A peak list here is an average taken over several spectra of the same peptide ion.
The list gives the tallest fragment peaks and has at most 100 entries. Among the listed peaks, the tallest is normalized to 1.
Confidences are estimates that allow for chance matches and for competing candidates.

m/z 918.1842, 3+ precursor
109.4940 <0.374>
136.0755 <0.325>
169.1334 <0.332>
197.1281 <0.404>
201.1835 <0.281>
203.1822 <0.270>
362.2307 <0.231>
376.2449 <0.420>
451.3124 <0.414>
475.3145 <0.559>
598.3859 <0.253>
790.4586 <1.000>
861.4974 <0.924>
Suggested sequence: (+304.21)-GIVTDAITTPVVNTSAYFFK(+304.21) - very likely
Mods: an iTRAQ 8-plex tag on the N-terminus and an iTRAQ 8-plex tag on K20
Molecular formula: C114[13C]14H202N28[15N]2O36
Theoretical neutral mass: 2751.5308 Da
Backbone bonds with an ion: 6 of 19
Source protein: Cystathionine gamma-synthase 1, chloroplastic (CGS1, P55217)
Annotation:
- 451.3124: y1+
- 598.3859: y2+
- 362.2307: b1+
- 475.3145: b2+
- 790.4586: b5+
- 861.4974: b6+
- 169.1334: int(PV-CO)
- 197.1281: int(PV)
- 136.0755: Imm-Y

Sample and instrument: Source organism: Arabidopsis thaliana. Ion dissociation was performed by HCD.